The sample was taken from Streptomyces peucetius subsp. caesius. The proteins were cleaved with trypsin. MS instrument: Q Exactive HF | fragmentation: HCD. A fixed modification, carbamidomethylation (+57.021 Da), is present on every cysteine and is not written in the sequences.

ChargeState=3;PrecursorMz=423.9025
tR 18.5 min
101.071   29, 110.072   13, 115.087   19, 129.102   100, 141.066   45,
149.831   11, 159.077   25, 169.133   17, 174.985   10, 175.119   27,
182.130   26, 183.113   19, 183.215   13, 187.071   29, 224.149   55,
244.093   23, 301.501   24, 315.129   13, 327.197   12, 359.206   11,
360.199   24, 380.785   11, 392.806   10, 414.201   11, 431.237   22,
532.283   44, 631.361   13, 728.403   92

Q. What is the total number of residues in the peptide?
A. 12 residues long.

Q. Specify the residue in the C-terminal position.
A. Arginine, symbol R.

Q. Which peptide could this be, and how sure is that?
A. ADQVKPVTANAR
Estimated confidence: secure, 99%
Not ruled out: none

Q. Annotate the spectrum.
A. {"175.12": "y1", "360.20": "y3", "431.24": "y4", "532.28": "y5", "631.36": "y6", "728.40": "y7", "187.07": "b2", "315.13": "b3", "414.20": "b4", "159.08": "a2", "244.09": "internal DQ", "101.07": "imm Q"}